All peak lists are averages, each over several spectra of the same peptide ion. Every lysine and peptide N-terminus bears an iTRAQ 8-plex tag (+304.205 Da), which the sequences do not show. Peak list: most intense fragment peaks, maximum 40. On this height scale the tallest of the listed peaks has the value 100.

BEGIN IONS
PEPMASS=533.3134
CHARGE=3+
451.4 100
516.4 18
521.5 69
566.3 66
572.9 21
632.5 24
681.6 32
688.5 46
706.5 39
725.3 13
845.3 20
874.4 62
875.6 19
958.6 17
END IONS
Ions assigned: 451.4 (y1+ +K); 632.5 (b3+ +VLD); 874.4 (b5+ +EL); 875.6 (b5+ isotope)
Proposed sequence: VLDELTDGK, probability 0.90
Modified residues: only the fixed ones
Molecular formula: C56[13C]14H120N16[15N]2O23
Monoisotopic mass: 1596.9184 Da
Intensity explained: 38%
Backbone bonds with an ion: 3 of 8
From protein: Acetolactate synthase, chloroplastic (ALS, P17597)
Order not shown by the fragments: V1-D3, E4-L5, T6-G8

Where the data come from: Biological source: Arabidopsis thaliana. Note that fragmentation was by CID. Expect fragment mass errors of up to 0.5 m/z.